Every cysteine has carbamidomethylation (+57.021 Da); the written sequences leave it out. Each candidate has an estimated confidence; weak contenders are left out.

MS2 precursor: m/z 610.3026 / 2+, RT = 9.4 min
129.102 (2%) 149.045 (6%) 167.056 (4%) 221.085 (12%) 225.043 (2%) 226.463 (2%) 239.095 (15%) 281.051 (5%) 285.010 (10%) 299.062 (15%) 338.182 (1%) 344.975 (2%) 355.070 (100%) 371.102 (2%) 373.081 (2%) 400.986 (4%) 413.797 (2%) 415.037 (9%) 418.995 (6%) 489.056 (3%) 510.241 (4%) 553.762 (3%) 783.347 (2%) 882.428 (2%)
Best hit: ISHVEYQTDK 0.90
Formula: C53H82N14O19
Mass error: +2.1 ppm
Explained intensity: 7%
Bond coverage: 4 of 9
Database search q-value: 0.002
Measured neutral mass: 1218.591 Da
Residues the ladder does not order: E5-K10
Fragment annotation:
510.241,y8++
553.762,y9++
882.428,y7
783.347,y6
129.102,y1-H2O
338.182,b3

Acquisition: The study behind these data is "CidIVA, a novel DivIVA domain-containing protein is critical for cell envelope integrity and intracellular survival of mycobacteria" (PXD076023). Conditions of this sample: organism: Mycobacterium smegmatis; material: cell lysate immunoprecipitate; treatment: anti-FLAG pull-down; time: 12 h growth. For digestion, trypsin was used. Instrument used: orbitrap. Fragmentation used: HCD.